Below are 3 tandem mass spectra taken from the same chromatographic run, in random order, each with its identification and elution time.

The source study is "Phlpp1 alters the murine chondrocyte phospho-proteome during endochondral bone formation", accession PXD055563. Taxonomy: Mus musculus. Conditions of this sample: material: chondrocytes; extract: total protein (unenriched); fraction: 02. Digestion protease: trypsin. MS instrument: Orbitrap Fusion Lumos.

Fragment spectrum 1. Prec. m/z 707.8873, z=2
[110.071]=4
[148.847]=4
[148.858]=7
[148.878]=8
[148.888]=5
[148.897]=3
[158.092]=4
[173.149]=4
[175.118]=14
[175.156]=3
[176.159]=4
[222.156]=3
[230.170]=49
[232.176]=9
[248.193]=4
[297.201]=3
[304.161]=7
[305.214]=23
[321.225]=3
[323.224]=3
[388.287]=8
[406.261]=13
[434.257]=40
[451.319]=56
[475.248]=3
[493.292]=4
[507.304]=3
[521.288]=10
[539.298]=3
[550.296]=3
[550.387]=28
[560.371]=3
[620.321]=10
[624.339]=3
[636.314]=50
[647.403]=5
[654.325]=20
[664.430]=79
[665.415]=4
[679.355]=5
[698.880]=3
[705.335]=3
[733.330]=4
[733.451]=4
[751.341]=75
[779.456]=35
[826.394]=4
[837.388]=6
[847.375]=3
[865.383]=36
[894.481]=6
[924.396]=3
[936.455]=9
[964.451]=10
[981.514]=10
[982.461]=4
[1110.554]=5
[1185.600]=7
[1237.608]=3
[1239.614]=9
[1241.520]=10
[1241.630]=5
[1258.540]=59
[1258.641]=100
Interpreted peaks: 305.214 -> whole tag; 406.261 -> a1+; 434.257 -> b1+; 451.319 -> y1+; 493.292 -> a2+; 521.288 -> b2+; 550.387 -> y2+; 636.314 -> b3+; 647.403 -> y3-NH3+; 664.430 -> y3+; 698.880 -> precursor-H2O++; 733.330 -> b4-H2O+; 751.341 -> b4+; 779.456 -> y4+; 837.388 -> a5+; 847.375 -> b5-H2O+; 865.383 -> b5+; 894.481 -> y5+; 936.455 -> a6+; 964.451 -> b6+; 981.514 -> y6+
Peptide candidates:
  (tmtpro)-ESDN(deam)NVK(tmtpro) (99%)
Eluted at 37.0 min

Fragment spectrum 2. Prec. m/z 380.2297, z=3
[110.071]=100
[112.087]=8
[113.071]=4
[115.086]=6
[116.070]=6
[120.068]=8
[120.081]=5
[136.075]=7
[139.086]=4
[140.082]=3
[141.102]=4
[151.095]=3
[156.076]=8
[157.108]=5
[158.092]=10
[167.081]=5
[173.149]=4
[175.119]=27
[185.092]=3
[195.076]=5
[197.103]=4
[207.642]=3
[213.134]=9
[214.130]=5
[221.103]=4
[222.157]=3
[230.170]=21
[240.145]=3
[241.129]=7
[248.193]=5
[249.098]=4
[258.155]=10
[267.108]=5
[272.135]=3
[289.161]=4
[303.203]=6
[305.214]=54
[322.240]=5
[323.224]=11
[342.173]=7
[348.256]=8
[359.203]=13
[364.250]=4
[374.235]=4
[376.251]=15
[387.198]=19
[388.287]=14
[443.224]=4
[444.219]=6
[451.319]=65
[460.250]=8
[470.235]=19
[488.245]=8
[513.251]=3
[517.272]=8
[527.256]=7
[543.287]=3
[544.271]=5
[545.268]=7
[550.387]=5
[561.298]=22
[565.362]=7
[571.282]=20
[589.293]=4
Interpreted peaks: 112.087 -> imm R-NH3; 240.145 -> b2-H2O+; 241.129 -> b2-NH3+; 258.155 -> b2+; 305.214 -> whole tag; 359.203 -> a3+; 387.198 -> b3+; 451.319 -> y1+; 460.250 -> a4+; 470.235 -> b4-H2O+; 488.245 -> b4+; 550.387 -> y2+; 561.298 -> a5+; 571.282 -> b5-H2O+; 589.293 -> b5+
Peptide candidates:
  RTETTVK(tmtpro) (98%)
Eluted at 20.7 min

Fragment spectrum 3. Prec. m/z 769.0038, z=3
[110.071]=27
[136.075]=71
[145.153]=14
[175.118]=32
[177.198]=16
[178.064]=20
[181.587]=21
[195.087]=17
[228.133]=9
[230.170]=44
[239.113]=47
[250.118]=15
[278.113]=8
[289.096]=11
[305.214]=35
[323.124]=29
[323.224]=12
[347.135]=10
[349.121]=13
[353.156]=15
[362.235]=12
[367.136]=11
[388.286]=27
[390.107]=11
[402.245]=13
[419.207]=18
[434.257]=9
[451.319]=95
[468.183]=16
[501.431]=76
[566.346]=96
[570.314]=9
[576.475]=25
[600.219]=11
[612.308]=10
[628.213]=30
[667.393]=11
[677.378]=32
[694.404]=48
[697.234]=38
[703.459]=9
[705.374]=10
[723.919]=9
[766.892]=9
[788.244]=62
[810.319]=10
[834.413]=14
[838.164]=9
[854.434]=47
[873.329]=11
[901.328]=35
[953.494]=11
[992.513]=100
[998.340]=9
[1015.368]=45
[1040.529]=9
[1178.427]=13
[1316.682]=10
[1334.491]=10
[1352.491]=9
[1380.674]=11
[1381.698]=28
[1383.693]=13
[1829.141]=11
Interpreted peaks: 110.071 -> imm H; 136.075 -> imm Y; 228.133 -> internal IN; 239.113 -> b2+; 250.118 -> internal NY-CO; 278.113 -> internal NY; 289.096 -> internal C(cam)Q; 305.214 -> whole tag; 347.135 -> internal SVC(cam); 353.156 -> b3+; 367.136 -> internal HND; 390.107 -> internal NDC(cam); 419.207 -> y4-NH3++; 451.319 -> y1+; 468.183 -> b4+; 566.346 -> y2+; 600.219 -> a5+; 628.213 -> b5+; 677.378 -> y3-NH3+; 694.404 -> y3+; 788.244 -> b6+; 854.434 -> y4+; 873.329 -> a7+; 901.328 -> b7+; 953.494 -> y5+; 998.340 -> b8-NH3+; 1015.368 -> b8+; 1040.529 -> y6+; 1178.427 -> b9+; 1334.491 -> b11-H2O+; 1352.491 -> b11+
Peptide candidates:
  THNDC(cam)C(cam)INYSSVC(cam)QDK(tmtpro) (99%)
Eluted at 49.2 min